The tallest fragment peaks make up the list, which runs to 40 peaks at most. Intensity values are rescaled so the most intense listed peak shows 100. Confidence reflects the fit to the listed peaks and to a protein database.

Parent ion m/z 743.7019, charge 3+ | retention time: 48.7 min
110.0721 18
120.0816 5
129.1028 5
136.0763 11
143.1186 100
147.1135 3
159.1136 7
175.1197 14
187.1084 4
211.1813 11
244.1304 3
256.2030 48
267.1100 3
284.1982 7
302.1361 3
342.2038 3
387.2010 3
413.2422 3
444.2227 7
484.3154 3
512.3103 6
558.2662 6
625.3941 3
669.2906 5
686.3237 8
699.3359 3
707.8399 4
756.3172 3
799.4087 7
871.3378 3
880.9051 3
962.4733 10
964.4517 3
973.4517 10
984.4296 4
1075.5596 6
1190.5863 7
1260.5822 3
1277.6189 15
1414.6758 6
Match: [+57.0215]-LISVDTEHSDIYLQNGPDR 0.70
Interpreted peaks: 175.1197 = y1, 387.2010 = y3, 444.2227 = y4, 558.2662 = y5, 686.3237 = y6, 799.4087 = y7, 962.4733 = y8, 1075.5596 = y9, 1190.5863 = y10, 1277.6189 = y11, 1414.6758 = y12, 707.8399 = y12++, 973.4517 = y17++, 284.1982 = b2, 1260.5822 = y11-NH3, 699.3359 = y12-NH3++, 964.4517 = y17-H2O++, 143.1186 = a1, 256.2030 = a2, 159.1136 = internal-SV-CO, 187.1084 = internal-SV, 267.1100 = internal-EH, 302.1361 = internal-SVD, 110.0721 = H immonium, 136.0763 = Y immonium

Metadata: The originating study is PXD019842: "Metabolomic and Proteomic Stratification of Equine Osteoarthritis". This one is from Equus caballus. The proteins were cleaved with trypsin. The spectra were recorded on Q Exactive.